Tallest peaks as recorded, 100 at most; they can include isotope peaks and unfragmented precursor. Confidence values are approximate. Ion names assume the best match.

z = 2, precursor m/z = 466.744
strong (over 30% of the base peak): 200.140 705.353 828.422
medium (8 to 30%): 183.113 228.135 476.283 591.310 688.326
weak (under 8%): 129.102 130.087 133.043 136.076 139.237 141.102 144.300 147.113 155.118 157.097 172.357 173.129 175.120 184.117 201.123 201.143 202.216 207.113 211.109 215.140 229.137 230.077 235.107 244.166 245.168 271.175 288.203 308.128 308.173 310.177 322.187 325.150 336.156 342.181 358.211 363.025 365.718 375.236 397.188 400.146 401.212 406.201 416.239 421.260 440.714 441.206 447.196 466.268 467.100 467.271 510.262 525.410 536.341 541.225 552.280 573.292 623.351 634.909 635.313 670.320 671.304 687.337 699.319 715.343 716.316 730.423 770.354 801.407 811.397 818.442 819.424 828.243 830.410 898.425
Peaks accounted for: 175.120 (y1), 288.203 (y2), 375.236 (y3), 476.283 (y4), 591.310 (y5), 705.353 (y6), 818.442 (y7), 228.135 (b2), 342.181 (b3), 271.175 (y2-17), 358.211 (y3-17), 687.337 (y6-18), 688.326 (y6-17), 801.407 (y7-17), 401.212 (y7-17^2+), 211.109 (b2-17), 325.150 (b3-17), 541.225 (b5-17), 200.140 (a2), 173.129 (int. SL-28), 183.113 (int. SL-18), 201.123 (int. SL), 230.077 (int. ND), 184.117 (int. SL-18 M+1), 201.143 (a2 M+1), 229.137 (b2 M+1)
Peptide: NLNDTSLR (high, 99%)
Modifications: none
Elemental formula: C37H65N13O15
Theoretical neutral mass: 931.4723 Da
Matched intensity: 65%
Cleavages seen: 7 of 7
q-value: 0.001
Observed mass: 931.473 Da
Stretches of unproven order: none

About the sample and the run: Organisms in this study: Spodoptera frugiperda and Trichoplusia ni. Sample details: strain: High Five; material: cells; extract: tryptic peptides, high pH reversed-phase prefractionated; method: MaxQuant Andromeda peak list, HCD FTMS. Cleaved with trypsin. Fragments with a clear isotope pattern were recalculated as singly charged ions.